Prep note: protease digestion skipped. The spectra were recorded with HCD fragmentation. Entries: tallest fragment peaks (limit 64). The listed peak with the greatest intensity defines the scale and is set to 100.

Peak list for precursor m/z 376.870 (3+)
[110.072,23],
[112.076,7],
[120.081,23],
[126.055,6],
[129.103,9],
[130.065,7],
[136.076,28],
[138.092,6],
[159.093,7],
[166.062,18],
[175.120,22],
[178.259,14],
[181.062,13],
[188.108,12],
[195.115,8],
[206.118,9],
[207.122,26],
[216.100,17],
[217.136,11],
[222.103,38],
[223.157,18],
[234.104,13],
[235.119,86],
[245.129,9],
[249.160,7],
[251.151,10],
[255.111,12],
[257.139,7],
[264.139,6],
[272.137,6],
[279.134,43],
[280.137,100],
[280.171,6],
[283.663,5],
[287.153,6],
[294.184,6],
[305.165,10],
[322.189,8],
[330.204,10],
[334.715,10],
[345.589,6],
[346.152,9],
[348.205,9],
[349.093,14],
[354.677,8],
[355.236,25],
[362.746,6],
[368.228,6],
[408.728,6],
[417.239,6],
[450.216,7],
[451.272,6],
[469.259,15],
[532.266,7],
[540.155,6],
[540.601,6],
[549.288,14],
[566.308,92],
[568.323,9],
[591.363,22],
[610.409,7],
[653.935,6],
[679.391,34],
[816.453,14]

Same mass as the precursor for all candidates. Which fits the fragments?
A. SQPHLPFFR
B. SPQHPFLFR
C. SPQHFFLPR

A, sequence SQPHLPFFR. A count of matched b and y ions gives 10 for A, 6 for B and 5 for C.

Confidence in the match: high
Annotation: y1 +R 175.120, y2 +F 322.189, y3 +F 469.259, y4 +P 566.308, y4²⁺ 283.663, y5 +L 679.391, y6 +H 816.453, y6²⁺ 408.728, b2 +SQ 216.100, b4 +PH 450.216, y2-NH3 305.165, y4-NH3 549.288, internal PHL 348.205, Imm-H 110.072, Imm-F 120.081